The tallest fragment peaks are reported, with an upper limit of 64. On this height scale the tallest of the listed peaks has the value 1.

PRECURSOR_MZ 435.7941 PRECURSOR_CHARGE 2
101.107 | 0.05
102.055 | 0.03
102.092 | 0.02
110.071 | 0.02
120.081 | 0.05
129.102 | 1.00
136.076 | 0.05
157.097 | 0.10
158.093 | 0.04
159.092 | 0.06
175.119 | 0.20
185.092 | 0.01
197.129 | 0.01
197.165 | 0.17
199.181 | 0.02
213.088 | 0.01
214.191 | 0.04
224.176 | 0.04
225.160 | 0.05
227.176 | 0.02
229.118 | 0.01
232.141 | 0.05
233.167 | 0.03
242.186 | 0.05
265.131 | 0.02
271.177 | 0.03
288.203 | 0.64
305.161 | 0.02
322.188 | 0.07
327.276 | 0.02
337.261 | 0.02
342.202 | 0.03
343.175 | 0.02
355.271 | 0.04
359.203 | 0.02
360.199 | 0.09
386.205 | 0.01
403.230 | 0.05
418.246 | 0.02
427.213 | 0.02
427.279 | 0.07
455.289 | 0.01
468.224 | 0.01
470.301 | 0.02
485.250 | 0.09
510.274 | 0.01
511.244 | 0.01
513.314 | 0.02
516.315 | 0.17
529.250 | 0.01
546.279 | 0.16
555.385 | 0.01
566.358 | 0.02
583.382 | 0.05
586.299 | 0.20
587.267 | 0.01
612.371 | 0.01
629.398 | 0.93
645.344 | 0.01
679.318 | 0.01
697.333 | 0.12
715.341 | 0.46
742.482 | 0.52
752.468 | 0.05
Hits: {"KIILDLR": "near certain, 99%"}
Monoisotopic mass: 869.5698 Da; Precursor error: +4.4 ppm; Intensity explained: 51%; Bonds covered: 6 of 6; Measured neutral mass: 869.574 Da; Residues the ladder does not order: none
Ions assigned: y1 (175.119); y2 (288.203); y3 (403.230); y4 (516.315); y5 (629.398); y6 (742.482); b2 (242.186); b3 (355.271); b5 (583.382); y1-NH3 (158.093); y2-NH3 (271.177); y3-NH3 (386.205); y5-NH3 (612.371); b2-H2O (224.176); b2-NH3 (225.160); b3-H2O (337.261); b5-NH3 (566.358); a1 (101.107); a2 (214.191); a3 (327.276); a5 (555.385); precursor-NH3^2 (427.279); int. II-CO (199.181); int. II (227.176); int. LD (229.118); int. ILD (342.202); int. IILD (455.289)

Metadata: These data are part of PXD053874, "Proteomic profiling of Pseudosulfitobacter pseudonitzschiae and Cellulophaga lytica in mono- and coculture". Organisms in this study: Cellulophaga lytica and Pseudosulfitobacter pseudonitzschiae. Sample conditions: material: cells from agar colonies; medium: RMAR agar (1.2% agar). The proteins had been digested by trypsin. Instrument: Orbitrap Exploris 480; fragmentation: HCD.